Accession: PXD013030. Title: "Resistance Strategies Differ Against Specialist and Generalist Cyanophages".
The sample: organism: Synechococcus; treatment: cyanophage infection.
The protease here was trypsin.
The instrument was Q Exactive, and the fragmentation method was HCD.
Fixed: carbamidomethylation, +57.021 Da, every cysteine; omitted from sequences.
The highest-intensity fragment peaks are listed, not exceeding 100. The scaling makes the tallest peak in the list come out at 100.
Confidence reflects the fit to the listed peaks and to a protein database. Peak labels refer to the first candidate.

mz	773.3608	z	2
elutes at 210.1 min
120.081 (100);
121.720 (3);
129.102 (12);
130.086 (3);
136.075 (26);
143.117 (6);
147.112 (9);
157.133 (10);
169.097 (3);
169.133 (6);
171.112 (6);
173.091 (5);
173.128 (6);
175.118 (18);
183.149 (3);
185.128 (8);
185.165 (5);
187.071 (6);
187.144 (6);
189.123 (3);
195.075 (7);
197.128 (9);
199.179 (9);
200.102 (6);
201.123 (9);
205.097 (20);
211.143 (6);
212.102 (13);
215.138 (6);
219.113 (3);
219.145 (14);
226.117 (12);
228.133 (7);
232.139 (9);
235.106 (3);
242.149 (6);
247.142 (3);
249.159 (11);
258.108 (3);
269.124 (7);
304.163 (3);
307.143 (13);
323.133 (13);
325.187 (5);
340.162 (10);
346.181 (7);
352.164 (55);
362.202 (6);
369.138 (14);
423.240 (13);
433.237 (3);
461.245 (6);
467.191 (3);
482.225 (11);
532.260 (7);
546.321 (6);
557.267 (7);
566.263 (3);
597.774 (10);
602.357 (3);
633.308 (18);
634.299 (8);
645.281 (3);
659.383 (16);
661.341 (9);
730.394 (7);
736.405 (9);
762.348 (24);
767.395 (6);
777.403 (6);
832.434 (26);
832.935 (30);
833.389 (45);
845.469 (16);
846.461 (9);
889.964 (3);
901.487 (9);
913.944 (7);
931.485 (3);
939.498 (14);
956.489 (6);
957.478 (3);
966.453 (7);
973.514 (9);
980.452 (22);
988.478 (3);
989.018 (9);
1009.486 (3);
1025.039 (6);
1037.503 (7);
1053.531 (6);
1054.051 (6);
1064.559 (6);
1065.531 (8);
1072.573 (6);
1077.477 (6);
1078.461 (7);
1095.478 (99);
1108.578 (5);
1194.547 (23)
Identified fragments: 175.12 -> y1 +R, 232.14 -> y2 +G, 346.18 -> y3 +N, 532.26 -> y4 +W, 633.31 -> y5 +T, 762.35 -> y6 +E, 833.39 -> y7 +A, 980.45 -> y8 +F, 1095.48 -> y9 +N(+0.98), 1194.55 -> y10 +V, 597.77 -> y10²⁺, 205.10 -> b2 +FG, 352.16 -> b3 +F, 566.26 -> b5 +VN(+0.98), 1077.48 -> y9-H2O, 1078.46 -> y9-NH3, 219.11 -> int FA, 247.14 -> int FV, 304.16 -> int GFV, 120.08 -> immonium F
Call: FGFVN(+0.98)FAETWNGR (near certain, 99%)
Modified residues: deamidation on N5
Theoretical neutral mass: 1544.7048 Da
Mass error: +1.4 ppm
Intensity explained: 43%
Cleavages seen: 11 of 12
Order taken from the database: F1-G2